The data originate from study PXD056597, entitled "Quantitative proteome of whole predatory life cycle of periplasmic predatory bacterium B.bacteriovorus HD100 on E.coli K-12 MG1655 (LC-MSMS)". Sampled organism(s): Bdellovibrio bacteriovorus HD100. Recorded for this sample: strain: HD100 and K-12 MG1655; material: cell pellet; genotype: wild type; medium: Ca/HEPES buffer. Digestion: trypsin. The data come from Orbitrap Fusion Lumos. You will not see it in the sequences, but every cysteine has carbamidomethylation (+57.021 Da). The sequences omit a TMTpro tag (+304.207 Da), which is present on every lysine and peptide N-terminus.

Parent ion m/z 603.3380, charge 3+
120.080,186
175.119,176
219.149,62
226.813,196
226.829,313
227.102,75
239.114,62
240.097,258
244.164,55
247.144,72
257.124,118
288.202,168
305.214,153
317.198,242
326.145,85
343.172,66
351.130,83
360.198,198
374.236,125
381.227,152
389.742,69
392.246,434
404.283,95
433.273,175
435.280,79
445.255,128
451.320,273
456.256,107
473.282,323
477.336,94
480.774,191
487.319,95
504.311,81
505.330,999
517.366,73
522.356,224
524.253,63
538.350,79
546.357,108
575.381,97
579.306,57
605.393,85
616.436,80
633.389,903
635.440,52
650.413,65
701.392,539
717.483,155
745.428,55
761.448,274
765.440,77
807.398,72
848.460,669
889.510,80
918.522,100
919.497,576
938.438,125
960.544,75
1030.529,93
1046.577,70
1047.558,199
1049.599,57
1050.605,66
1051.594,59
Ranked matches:
1) SLQQQAFVEIGQR [near certain]
PTMs: only the fixed ones
Theoretical neutral mass: 1806.9913 Da
Bond coverage: 10 of 12
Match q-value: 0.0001
Protein match: Uncharacterized RNA methyltransferase Bd2056 (Bd2056, Q6MLF5)
Protein's organism: Bdellovibrio bacteriovorus
Order taken from the database: V8-E9, G11-Q12
Marked peaks: 120.08: F immonium | 175.12: y1 | 219.15: int FV-CO | 247.14: int FV | 257.12: int QQ | 305.21: whole tag | 343.17: y3-NH3 | 360.20: y3 | 392.25: b1 | 456.26: y4-NH3 | 473.28: y4 | 477.34: a2 | 487.32: b2-H2O | 505.33: b2 | 579.31: y10-H2O++ | 605.39: a3 | 633.39: b3 | 701.39: y6 | 761.45: b4 | 848.46: y7 | 889.51: b5 | 919.50: y8 | 960.54: b6 | 1030.53: y9-NH3 | 1047.56: y9